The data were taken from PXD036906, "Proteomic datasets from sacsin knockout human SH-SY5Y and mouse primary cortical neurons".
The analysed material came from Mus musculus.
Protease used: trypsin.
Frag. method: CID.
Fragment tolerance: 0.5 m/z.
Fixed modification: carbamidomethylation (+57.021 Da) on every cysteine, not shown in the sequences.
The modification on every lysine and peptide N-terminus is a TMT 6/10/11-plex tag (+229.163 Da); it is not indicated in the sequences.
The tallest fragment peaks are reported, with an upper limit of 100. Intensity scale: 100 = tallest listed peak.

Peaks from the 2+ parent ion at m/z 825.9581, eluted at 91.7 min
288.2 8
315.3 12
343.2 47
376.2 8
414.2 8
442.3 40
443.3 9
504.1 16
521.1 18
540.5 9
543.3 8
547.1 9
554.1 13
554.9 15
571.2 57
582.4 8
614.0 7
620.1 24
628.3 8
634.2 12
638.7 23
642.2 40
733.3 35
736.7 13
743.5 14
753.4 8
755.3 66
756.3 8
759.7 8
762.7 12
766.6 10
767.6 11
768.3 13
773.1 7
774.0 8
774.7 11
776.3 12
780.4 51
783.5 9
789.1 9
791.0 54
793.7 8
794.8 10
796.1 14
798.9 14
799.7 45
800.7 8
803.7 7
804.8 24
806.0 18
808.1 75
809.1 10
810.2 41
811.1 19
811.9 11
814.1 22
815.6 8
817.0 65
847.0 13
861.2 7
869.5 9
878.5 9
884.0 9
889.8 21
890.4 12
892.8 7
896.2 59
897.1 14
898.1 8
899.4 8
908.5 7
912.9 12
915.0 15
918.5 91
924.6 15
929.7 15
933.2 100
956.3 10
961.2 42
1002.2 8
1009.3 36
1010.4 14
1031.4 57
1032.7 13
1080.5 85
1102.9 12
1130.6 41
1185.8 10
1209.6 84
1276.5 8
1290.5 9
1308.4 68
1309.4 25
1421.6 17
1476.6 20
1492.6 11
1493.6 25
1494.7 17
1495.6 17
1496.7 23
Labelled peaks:
521.1 y4
620.1 y5
733.3 y6
896.2 y7
1009.3 y8
1080.5 y9
1209.6 y10
1308.4 y11
343.2 b1
442.3 b2
571.2 b3
642.2 b4
755.3 b5
918.5 b6
1031.4 b7
1130.6 b8
1476.6 b11
504.1 y4-NH3
315.3 a1
414.2 a2
543.3 a3
1290.5 b9 or y11-H2O
817.0 prec-H2O++
443.3 b2 isotope
756.3 b5 isotope
897.1 y7 isotope
1010.4 y8 isotope
1309.4 y11 isotope
Assignment: LVEALYLVCGER [99%]
PTMs: only the fixed ones
Theoretical neutral mass: 1649.9014 Da
Precursor error: +0.2 ppm
Intensity explained: 47%
Cleavages seen: 9 of 11
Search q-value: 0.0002
Residues whose order the peaks leave open: C9-E11